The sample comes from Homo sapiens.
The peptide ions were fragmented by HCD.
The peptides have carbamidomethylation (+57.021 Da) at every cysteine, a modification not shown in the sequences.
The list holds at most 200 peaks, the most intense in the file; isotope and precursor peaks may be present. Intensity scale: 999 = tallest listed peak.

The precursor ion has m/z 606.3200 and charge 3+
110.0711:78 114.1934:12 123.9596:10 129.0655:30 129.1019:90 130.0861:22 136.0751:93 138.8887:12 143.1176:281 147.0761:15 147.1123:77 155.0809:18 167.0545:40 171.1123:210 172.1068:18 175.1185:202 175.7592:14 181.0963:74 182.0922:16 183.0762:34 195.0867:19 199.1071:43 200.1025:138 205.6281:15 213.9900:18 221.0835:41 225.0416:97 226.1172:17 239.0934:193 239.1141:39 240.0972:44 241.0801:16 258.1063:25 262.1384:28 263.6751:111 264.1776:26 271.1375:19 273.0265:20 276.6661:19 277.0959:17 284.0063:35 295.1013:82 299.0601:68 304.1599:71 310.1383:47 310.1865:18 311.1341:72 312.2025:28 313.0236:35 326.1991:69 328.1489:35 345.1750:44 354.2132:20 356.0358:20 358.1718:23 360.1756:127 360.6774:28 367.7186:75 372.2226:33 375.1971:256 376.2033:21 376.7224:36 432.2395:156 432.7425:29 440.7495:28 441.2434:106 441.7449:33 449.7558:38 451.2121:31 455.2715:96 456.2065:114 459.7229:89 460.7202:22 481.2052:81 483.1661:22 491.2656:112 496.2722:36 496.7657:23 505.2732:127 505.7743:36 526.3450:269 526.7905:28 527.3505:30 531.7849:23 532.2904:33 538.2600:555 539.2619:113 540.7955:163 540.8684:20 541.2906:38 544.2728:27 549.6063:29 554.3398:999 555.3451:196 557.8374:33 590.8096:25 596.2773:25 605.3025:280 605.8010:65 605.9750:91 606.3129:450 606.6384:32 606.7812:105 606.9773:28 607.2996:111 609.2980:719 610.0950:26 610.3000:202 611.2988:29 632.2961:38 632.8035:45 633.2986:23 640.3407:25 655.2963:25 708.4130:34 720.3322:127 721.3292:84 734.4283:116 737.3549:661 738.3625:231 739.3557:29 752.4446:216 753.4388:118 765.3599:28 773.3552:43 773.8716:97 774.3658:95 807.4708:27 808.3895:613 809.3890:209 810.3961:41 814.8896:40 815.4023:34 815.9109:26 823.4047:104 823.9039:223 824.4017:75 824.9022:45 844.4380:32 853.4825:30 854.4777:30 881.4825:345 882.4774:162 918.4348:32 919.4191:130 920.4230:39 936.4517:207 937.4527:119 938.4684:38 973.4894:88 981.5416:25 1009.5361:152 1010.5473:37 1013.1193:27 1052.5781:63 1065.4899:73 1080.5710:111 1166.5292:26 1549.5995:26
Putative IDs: {"[Acetyl]-KRQVPTEQAQAYAER": "fairly high"}
Molecular formula: C77H125N25O26; Precursor mass error: +8.5 ppm; Intensity explained: 73%
Interpreted peaks: y1 (175.1185) | y2 (304.1599) | y3 (375.1971) | y4 (538.2600) | y5 (609.2980) | y6 (737.3549) | y7 (808.3895) | y8 (936.4517) | y9 (1065.4899) | y10 (1166.5292) | y11 2+ (632.2961) | y14 2+ (823.9039) | b1 (171.1123) | b3 (455.2715) | b4 (554.3398) | b5 2+ (326.1991) | b6 (752.4446) | b6 2+ (376.7224) | b7 (881.4825) | b7 2+ (441.2434) | b8 (1009.5361) | b8 2+ (505.2732) | b9 (1080.5710) | b9 2+ (540.7955) | b11 2+ (640.3407) | y3-NH3 (358.1718) | y6-NH3 (720.3322) | y6-H2O 2+ (360.1756) | y8-H2O (918.4348) | y8-NH3 (919.4191) | y8-H2O 2+ (459.7229) | y14-NH3 2+ (815.4023) | b2-NH3 (310.1865) | b6-H2O (734.4283) | b6-H2O 2+ (367.7186) | b7-H2O 2+ (432.2395) | b8-H2O 2+ (496.2722) | b8-NH3 2+ (496.7657) | b9-H2O 2+ (531.7849) | a1 (143.1176) | a4 (526.3450) | a7 (853.4825) | a8 (981.5416) | a9 (1052.5781) | precursor 3+ (606.3129) | internal-QA-CO (172.1068) | internal-PT-H2O (181.0963) | internal-PT (199.1071) | internal-QA (200.1025) | internal-EQ-H2O (240.0972) | internal-EQ (258.1063) | internal-AQA (271.1375) | internal-PTE-H2O (310.1383) | internal-PTE (328.1489) | internal-PTEQ (456.2065) | immonium Y (136.0751) | y6-H2O 2+ M+1 (360.6774) | y3 M+1 (376.2033) | b7-H2O 2+ M+1 (432.7425) | b7 2+ M+1 (441.7449) | b8 2+ M+1 (505.7743) | a4 M+1 (527.3505) | y4 M+1 (539.2619) | b4 M+1 (555.3451) | y5 M+1 (610.3000) | y5 M+2 (611.2988) | y11 2+ M+1 (632.8035) | y6-NH3 M+1 (721.3292) | y6 M+1 (738.3625) | y7 M+1 (809.3890) | y7 M+2 (810.3961) | y14-NH3 2+ M+1 (815.9109) | y14 2+ M+1 (824.4017) | y14 2+ M+2 (824.9022) | y8-NH3 M+1 (920.4230) | y8 M+1 (937.4527) | b8 M+1 (1010.5473)